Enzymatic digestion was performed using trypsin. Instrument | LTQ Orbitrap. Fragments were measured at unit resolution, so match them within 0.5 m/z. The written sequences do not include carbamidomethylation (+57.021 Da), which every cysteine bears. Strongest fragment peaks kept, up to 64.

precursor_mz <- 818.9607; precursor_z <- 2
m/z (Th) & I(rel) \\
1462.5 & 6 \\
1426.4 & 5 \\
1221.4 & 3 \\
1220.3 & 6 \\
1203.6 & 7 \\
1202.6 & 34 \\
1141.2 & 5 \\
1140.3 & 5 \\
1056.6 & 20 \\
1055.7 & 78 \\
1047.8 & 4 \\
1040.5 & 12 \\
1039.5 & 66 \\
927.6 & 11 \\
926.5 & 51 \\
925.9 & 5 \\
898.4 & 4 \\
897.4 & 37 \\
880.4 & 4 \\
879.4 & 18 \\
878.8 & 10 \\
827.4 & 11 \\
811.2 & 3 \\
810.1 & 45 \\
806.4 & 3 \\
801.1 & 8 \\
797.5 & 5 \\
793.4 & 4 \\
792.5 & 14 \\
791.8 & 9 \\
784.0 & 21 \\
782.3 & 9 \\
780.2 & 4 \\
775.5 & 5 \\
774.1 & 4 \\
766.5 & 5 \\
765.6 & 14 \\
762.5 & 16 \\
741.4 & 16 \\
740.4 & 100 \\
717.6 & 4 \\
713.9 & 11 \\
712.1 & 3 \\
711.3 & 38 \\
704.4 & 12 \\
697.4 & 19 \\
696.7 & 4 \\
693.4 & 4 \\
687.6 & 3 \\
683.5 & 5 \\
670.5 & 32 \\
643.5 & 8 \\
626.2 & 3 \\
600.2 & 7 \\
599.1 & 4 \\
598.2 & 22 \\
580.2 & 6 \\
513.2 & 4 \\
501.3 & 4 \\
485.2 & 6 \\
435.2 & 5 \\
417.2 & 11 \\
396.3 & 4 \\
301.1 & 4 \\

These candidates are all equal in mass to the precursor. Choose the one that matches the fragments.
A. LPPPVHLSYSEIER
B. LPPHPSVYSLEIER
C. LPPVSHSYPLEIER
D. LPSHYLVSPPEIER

D, LPSHYLVSPPEIER.

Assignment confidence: 0.99
Interpreted peaks: 417.2 is y3 or b4-H2O, 435.2 is b4, 580.2 is b5-H2O, 598.2 is b5, 599.1 is b5 iso1, 626.2 is y5-NH3, 643.5 is y5, 670.5 is y11^2, 693.4 is b6-H2O, 711.3 is b6, 712.1 is b6 iso1, 713.9 is y12^2, 740.4 is y6, 741.4 is y6 iso1, 762.5 is y13^2, 782.3 is a7, 792.5 is b7-H2O, 793.4 is b7-H2O iso1, 810.1 is p-H2O^2, 827.4 is y7, 879.4 is b8-H2O, 897.4 is b8, 898.4 is b8 iso1, 926.5 is y8, 927.6 is y8 iso1, 1039.5 is y9, 1040.5 is y9 iso1, 1202.6 is y10